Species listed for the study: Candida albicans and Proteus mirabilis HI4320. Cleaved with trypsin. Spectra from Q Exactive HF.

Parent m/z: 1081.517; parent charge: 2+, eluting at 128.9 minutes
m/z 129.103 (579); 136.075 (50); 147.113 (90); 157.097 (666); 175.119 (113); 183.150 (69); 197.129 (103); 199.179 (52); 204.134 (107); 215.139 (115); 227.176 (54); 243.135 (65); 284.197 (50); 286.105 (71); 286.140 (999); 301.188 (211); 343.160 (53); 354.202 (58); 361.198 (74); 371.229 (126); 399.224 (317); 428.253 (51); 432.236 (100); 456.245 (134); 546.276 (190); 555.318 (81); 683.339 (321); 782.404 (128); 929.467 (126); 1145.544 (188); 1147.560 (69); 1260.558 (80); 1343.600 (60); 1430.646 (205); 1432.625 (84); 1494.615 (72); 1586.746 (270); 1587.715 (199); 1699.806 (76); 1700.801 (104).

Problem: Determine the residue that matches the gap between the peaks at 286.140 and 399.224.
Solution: The gap comes to 113.084. The residue that fits is leucine or isoleucine (L/I), residue mass 113.084.

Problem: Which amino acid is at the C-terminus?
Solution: Arginine (R).

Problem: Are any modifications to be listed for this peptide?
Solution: Yes, the peptide has oxidation on M9.

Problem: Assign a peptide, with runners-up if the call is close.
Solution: GVEIIGVSM[Oxidation]DSEFVHNAWR
Confidence in the match: very strong, 99%

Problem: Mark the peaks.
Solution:
a2+ 129.103
b2+ 157.097
y1+ 175.119
internal-II-CO 199.179
internal-EI-CO 215.139
internal-II 227.176
internal-EI 243.135
internal-IIG 284.197
b3+ 286.140
y2+ 361.198
a4+ 371.229
b4+ 399.224
y3+ 432.236
y4+ 546.276
y5+ 683.339
y6+ 782.404
y7+ 929.467
y9+ 1145.544
y10+ 1260.558
y12-CH4SO+ 1430.646
y15-CH4SO+ 1699.806
y15-CH4SO+ isotope 1700.801

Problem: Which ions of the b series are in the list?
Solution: b2, b3 and b4.

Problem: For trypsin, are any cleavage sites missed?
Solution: It has none.

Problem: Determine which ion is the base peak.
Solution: The annotation at m/z 286.140 is b3+, which stands for the first 3 residues (GVE), charge 1+.